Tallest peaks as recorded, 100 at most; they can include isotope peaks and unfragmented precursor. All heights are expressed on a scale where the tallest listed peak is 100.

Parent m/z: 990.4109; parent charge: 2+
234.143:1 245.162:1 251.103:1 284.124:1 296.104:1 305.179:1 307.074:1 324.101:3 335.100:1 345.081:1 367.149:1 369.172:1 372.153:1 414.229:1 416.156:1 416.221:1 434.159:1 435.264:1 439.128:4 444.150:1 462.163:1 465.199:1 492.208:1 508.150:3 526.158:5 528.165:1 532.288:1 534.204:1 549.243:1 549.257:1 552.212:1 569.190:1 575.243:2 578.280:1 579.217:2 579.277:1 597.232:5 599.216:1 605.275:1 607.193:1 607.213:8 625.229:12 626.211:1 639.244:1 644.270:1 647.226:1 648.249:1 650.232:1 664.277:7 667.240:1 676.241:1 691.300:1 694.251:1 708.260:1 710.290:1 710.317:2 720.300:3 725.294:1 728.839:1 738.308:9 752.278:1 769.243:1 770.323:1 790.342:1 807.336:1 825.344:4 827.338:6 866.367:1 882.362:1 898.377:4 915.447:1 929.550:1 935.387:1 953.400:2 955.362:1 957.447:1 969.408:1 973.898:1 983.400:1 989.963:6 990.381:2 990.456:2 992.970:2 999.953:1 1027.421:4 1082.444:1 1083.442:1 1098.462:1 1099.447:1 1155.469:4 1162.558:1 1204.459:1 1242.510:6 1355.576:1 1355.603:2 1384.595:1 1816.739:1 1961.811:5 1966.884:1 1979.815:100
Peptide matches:
  YC(cam)DSVISGAEAYDDEASK (99%)
Mods: carbamidomethylation on C2; Molecular formula: C82H122N20O35S; Calculated mass: 1978.8102 Da; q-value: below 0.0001; Taxon: Akkermansia muciniphila; Stretches of unproven order: D14-E15, S17-K18
Fragment matches:
- 234.143: y2
- 305.179: y3
- 549.257: y5
- 664.277: y6
- 827.338: y7
- 898.377: y8
- 1027.421: y9
- 1098.462: y10
- 1155.469: y11
- 1242.510: y12
- 1355.603: y13
- 1816.739: y17
- 324.101: b2
- 439.128: b3
- 526.158: b4
- 625.229: b5
- 738.308: b6
- 825.344: b7
- 882.362: b8
- 953.400: b9
- 1082.444: b10
- 508.150: b4-H2O
- 607.213: b5-H2O
- 720.300: b6-H2O
- 807.336: b7-H2O
- 935.387: b9-H2O
- 296.104: a2
- 597.232: a5
- 710.317: a6
- 1979.815: prec
- 462.163: internal-C(cam)DSV
- 1083.442: b10 iso1

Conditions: The sample was taken from Akkermansia muciniphila ATCC BAA-835. Digestion protease: trypsin. Run on timsTOF Pro.